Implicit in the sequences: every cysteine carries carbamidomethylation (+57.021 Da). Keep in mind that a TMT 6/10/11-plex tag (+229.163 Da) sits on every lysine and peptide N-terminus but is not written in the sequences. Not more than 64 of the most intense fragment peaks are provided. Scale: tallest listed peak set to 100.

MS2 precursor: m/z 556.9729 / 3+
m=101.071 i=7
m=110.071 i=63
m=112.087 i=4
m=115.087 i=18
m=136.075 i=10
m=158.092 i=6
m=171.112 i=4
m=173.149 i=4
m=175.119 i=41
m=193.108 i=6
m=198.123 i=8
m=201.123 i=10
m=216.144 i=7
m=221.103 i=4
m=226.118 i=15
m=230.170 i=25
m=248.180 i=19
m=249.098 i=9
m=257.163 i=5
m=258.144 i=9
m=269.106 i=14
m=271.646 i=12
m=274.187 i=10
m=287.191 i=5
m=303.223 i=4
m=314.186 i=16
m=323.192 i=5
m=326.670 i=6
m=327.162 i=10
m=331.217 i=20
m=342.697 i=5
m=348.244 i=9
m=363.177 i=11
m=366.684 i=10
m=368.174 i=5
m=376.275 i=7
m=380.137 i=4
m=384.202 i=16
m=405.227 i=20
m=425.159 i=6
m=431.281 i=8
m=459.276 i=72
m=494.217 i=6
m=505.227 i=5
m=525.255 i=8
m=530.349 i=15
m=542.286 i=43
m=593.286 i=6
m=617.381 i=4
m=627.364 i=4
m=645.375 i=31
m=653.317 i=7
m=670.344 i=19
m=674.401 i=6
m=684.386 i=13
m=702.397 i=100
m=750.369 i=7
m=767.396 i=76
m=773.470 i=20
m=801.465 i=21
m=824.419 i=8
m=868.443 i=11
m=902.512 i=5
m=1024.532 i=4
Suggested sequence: TQVSGVTPQHMVR
ID confidence: very strong
Mods: only the fixed ones
Formula: C68[13C]4H122N21[15N]O21S
Backbone bonds with an ion: 11 of 12
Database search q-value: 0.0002
Species: Mus musculus
Observed mass: 1667.897 Da
Order taken from the database: V3-S4
Matched peaks:
- 101.071: immonium Q
- 110.071: immonium H
- 112.087: immonium R-17
- 158.092: y1-17
- 175.119: y1
- 198.123: internal PQ-28
- 201.123: internal VT
- 226.118: internal PQ
- 230.170: cleaved tag
- 257.163: y2-17
- 258.144: internal GVT
- 269.106: internal HM
- 271.646: y4^2+
- 274.187: y2
- 303.223: a1
- 327.162: y5-17^2+
- 331.217: b1
- 363.177: internal PQH
- 368.174: internal HMV
- 384.202: y6^2+
- 405.227: y3
- 431.281: a2
- 459.276: b2
- 494.217: internal PQHM
- 525.255: y4-17
- 530.349: a3
- 542.286: y4
- 593.286: internal PQHMV
- 617.381: a4
- 627.364: b4-18
- 645.375: b4
- 653.317: y5-17
- 670.344: y5
- 674.401: a5
- 684.386: b5-18
- 702.397: b5
- 750.369: y6-17
- 767.396: y6
- 773.470: a6
- 801.465: b6
- 868.443: y7
- 902.512: b7
- 1024.532: y9

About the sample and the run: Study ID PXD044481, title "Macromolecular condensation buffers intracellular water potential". The sample material stems from Mus musculus. The sample: material: primary lung fibroblasts; tmt channels: control, hypoosmotic, hyperosmotic, low temperature, high temperature (duplicates) mixed in one run. Cleavage enzyme: trypsin. Mass spectrometer: Q Exactive. Fragmentation method: HCD.